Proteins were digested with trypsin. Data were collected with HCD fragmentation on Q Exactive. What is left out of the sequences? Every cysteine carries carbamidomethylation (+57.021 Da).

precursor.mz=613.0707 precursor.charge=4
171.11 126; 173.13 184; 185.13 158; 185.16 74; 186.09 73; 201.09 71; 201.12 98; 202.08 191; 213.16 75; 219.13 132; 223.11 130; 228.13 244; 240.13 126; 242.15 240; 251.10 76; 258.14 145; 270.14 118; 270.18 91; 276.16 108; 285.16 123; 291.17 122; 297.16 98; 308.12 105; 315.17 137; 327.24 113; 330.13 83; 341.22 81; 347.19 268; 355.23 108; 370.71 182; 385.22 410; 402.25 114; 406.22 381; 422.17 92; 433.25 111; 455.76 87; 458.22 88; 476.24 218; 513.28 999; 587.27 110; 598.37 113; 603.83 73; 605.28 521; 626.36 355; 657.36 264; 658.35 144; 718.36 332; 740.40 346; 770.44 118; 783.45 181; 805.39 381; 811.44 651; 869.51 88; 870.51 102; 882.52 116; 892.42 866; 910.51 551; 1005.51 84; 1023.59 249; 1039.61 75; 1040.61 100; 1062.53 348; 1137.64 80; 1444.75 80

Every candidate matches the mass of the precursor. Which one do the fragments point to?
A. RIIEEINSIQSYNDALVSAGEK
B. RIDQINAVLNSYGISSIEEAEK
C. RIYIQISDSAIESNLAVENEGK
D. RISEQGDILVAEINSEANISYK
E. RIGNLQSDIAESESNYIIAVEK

B - RIDQINAVLNSYGISSIEEAEK. Looking at matched b and y ions, we get 1 for A, 21 for B, 1 for C, 0 for D and 2 for E.

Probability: 0.99
Fragment matches:
276.16 y2
347.19 y3
476.24 y4
605.28 y5
718.36 y6
805.39 y7
892.42 y8
1005.51 y9
1062.53 y10
385.22 b3
513.28 b4
626.36 b5
740.40 b6
370.71 b6++
811.44 b7
406.22 b7++
910.51 b8
455.76 b8++
1023.59 b9
1137.64 b10
1444.75 b13
258.14 y2-H2O
458.22 y4-H2O
587.27 y5-H2O
603.83 b11-H2O++
598.37 a5
783.45 a7
882.52 a8
171.11 internal AV
173.13 internal IS-CO
185.16 internal VL-CO
186.09 internal NA
201.09 internal EA
201.12 internal IS
202.08 internal NS
213.16 internal VL
223.11 internal SY-CO
228.13 internal IN
251.10 internal SY
285.16 internal NAV
297.16 internal LNS-H2O
308.12 internal SYG
315.17 internal LNS
330.13 internal EEA
422.17 internal NSYG
Further peaks fit a co-eluting peptide: AIGLVIPELNGK (2+), giving b2 185.13, b3 242.15, b4 355.23, y6 657.36, y7 770.44, y8 869.51, y10 1039.61